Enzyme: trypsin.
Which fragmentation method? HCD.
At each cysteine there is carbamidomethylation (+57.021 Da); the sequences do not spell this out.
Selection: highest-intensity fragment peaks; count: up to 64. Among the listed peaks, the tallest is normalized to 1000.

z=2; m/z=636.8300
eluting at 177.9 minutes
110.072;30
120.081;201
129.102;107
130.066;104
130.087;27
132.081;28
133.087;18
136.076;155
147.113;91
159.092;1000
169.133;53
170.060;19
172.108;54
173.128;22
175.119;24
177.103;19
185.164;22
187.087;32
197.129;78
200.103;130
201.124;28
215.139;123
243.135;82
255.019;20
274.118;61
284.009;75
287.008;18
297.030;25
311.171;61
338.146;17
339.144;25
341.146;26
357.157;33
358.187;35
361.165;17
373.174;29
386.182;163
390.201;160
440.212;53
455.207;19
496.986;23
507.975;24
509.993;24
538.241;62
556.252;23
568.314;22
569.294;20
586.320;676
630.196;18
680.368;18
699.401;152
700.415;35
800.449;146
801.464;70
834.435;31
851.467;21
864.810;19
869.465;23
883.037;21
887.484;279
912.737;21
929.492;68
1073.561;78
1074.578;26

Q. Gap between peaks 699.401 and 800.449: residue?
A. The peaks are 101.048 apart, matching threonine (T) with residue mass 101.048.

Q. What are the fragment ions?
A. 147.113 -> y1 +K, 390.201 -> y3 +NE, 586.320 -> y5 +PV, 699.401 -> y6 +L, 800.449 -> y7 +T, 887.484 -> y8 +S, 1073.561 -> y9 +W, 200.103 -> b2 +(carb)-GV, 386.182 -> b3 +W, 129.102 -> y1-H2O, 130.087 -> y1-NH3, 373.174 -> y3-NH3, 568.314 -> y5-H2O, 569.294 -> y5-NH3, 869.465 -> y8-H2O, 455.207 -> b4-H2O, 556.252 -> b5-H2O, 172.108 -> a2, 358.187 -> a3, 169.133 -> internal PV-CO, 197.129 -> internal PV, 215.139 -> internal TL, 274.118 -> internal WS, 311.171 -> internal PVN, 440.212 -> internal PVNE, 159.092 -> imm W

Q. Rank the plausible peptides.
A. (carb)-GVWSTLPVNEK
Conf.: fairly confident, 90%

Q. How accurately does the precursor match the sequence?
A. The mass error is -4.4 ppm, as the calculated m/z is 636.8328.

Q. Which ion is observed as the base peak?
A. The signal at m/z 159.092 is annotated imm W: the immonium ion of tryptophan.